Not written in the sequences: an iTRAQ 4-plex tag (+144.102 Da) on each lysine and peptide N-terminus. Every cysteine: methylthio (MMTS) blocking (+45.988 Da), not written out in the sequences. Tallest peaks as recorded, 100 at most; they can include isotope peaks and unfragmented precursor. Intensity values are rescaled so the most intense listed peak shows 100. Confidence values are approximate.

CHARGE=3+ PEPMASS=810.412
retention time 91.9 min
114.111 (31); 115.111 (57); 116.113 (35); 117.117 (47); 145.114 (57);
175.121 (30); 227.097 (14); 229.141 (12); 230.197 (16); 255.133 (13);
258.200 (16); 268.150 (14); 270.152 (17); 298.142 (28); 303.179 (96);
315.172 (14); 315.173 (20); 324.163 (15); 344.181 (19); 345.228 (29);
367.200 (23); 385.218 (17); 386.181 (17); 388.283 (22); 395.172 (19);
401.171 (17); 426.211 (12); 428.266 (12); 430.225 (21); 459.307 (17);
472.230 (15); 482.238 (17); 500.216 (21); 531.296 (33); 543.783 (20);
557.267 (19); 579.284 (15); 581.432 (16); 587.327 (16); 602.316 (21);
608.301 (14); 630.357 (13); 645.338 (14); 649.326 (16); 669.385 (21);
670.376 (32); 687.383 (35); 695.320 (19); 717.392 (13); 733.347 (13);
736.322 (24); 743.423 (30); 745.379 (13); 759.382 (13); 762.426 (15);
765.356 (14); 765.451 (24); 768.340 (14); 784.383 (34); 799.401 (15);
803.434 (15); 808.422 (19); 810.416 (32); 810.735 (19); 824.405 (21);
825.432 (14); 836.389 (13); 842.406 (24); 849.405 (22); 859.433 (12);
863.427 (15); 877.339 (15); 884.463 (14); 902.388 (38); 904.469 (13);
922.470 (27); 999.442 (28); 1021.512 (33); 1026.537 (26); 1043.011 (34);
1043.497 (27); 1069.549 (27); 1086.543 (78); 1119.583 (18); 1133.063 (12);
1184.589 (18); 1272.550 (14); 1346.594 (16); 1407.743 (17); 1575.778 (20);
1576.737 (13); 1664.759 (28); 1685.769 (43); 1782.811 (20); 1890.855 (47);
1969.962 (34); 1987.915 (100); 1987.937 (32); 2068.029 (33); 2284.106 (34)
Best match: ISPPPEAQTYDNIGDRLDGAR [90%]
Matched intensity: 38%
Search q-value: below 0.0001
Protein match: phospholipase C (DN052_14520, A0A2W1KLD3)
Organism: Acidithiobacillus ferrooxidans
Precursor neutral mass: 2428.214 Da
Identified fragments:
303.18 y3
1086.54 y10
115.11 tag reporter
117.12 tag reporter
116.11 tag reporter
687.38 y6
1969.96 y18-H2O
1043.01 y19++
531.30 y5
1987.94 y18
670.38 y6-NH3
810.42 precursor+++
114.11 tag reporter
175.12 y1
345.23 b2
298.14 int. PEA
1069.55 y10-NH3
842.41 y8-NH3
669.39 y6-H2O
430.23 y8++
824.41 y15-NH3++
1575.78 y14-H2O
543.78 y10++
1184.59 y11-NH3
385.22 int. DRL
401.17 y4-NH3
230.20 a1
733.35 y13++
1576.74 y14-NH3
859.43 y8

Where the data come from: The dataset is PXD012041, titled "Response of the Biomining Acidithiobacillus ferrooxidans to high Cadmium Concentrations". Species sampled: Acidithiobacillus ferrooxidans ATCC 53993. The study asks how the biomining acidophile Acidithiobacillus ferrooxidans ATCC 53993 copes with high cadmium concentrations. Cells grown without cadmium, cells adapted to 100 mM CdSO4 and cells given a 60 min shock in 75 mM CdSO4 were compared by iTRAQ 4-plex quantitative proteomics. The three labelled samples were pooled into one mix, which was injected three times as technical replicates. Sample conditions: strain: ATCC 53993; material: cells; itraq mix: control (114), adapted to 100 mM CdSO4 (115), 60 min shock in 75 mM CdSO4 (116). Protein cleavage by trypsin. Spectrometer: TripleTOF 5600.